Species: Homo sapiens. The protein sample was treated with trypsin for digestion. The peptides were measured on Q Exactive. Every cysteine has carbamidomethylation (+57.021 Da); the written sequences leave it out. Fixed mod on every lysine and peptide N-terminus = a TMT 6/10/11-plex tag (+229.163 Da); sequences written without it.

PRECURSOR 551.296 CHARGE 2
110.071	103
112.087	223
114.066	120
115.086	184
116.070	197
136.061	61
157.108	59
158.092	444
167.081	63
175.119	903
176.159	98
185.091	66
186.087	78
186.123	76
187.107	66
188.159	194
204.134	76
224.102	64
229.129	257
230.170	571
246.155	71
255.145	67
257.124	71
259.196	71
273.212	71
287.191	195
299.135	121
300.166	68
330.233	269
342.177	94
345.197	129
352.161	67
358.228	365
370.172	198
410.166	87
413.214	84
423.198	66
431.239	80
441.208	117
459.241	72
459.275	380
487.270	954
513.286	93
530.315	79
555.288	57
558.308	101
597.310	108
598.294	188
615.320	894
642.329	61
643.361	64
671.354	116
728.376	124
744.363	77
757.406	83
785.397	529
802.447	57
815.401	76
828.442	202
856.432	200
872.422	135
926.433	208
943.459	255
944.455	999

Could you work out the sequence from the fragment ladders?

The neutral mass of the precursor (m/z 551.296, 2+) is 1100.577 Da.

y ladder as read from the C-terminus, with water plus a proton (19.018) as the base:
y1 175.119: +156.101 = R
y2 246.155: +71.036 = A
y? 431.239: +185.084 = tentatively A + N, or G + Q, order unknown
y? 615.320: +184.081 = tentatively P + S, order unknown
y? 744.363: +129.043 = E
y? 815.401: +71.038 = A
Step from the final y ion to the whole peptide (MH+): 286.18 = G with the terminal +229.16

b-ion series, N-terminus onward, starting at 1.007 (a proton):
b1 287.191: +286.184 = G with the terminal +229.16
b2 358.228: +71.037 = A
b3 487.270: +129.042 = E
b5 671.354: +184.084 = tentatively P + S, order unknown
b6 728.376: +57.022 = G
b7 785.397: +57.021 = G
b8 856.432: +71.035 = A
How far from the last b ion to MH+ minus water? 227.14 = tentatively A + R, or L/I + N, or Q + V, order unknown

From these steps alone: GAE(184.084 Da)GGAAR.

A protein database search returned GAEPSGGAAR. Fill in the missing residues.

Gap 184.084 -> PS (184.085)
Calculated mass 1100.578 Da; observed 1100.577 Da.

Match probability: 99%
Fragment matches: y1 = 175.119; y2 = 246.155; y5 = 431.239; y7 = 615.320; y8 = 744.363; y9 = 815.401; b1 = 287.191; b2 = 358.228; b3 = 487.270; b5 = 671.354; b6 = 728.376; b7 = 785.397; b8 = 856.432; y1-H2O = 157.108; y1-NH3 = 158.092; y2-NH3 = 229.129; y3-NH3 = 300.166; y7-H2O = 597.310; y7-NH3 = 598.294; a1 = 259.196; a2 = 330.233; a3 = 459.275; a5 = 643.361; a7 = 757.406; a8 = 828.442; int(PS-H2O) = 167.081; int(PS) = 185.091; int(GGA) = 186.087; int(GGAA) = 257.124; int(PSGG) = 299.135; int(PSGGA) = 370.172; int(PSGGAA) = 441.208; imm(R-NH3) = 112.087; whole tag = 230.170